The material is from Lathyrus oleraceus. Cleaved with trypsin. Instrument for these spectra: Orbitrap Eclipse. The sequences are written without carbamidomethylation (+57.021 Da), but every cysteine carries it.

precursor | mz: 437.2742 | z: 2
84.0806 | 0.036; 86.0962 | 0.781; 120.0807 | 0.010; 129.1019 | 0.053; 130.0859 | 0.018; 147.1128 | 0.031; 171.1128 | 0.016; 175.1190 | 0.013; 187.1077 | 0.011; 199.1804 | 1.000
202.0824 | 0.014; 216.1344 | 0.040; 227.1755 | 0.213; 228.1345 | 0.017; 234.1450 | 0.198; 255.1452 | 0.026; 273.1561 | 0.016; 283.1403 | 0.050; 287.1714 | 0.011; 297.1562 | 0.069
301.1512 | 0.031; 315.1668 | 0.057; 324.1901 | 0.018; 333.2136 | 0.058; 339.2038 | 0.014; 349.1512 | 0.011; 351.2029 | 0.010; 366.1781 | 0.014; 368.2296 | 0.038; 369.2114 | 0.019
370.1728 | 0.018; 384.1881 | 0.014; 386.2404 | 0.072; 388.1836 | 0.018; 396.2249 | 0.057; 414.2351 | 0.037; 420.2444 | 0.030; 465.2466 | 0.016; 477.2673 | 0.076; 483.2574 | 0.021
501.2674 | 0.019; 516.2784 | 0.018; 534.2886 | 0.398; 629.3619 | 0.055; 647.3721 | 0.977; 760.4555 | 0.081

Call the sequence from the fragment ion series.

From precursor m/z 437.2742 and charge 2+, the neutral mass comes to 872.534 Da.

y ladder as read from the C-terminus, with water plus a proton (19.018) as the base:
y1 147.1128: +128.0950 = K
y2 234.1450: +87.0322 = S
y3 333.2136: +99.0686 = V
y4 420.2444: +87.0308 = S
y5 477.2673: +57.0229 = G
y6 534.2886: +57.0213 = G
y7 647.3721: +113.0835 = L/I
y8 760.4555: +113.0834 = L/I
Remainder from the last y ion to MH+: 113.09 = L/I

LILGGSVSK is the matched peptide, and its calculated mass is 872.533 Da. The steps do not tell L from I, so the letters chosen there are not shown by the ladders.

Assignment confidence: 99%
Fragment assignments: 147.1128 (y1), 234.1450 (y2), 333.2136 (y3), 420.2444 (y4), 477.2673 (y5), 534.2886 (y6), 647.3721 (y7), 324.1901 (y7(2+)), 760.4555 (y8), 227.1755 (b2), 129.1019 (y1-18), 130.0859 (y1-17), 216.1344 (y2-18), 516.2784 (y6-18), 629.3619 (y7-18), 199.1804 (a2), 171.1128 (LG internal), 187.1077 (SV internal), 202.0824 (GGS internal), 228.1345 (LGG internal), 301.1512 (GGSV internal), 315.1668 (LGGS internal), 84.0806 (imm(K-17)), 86.0962 (imm(L/I))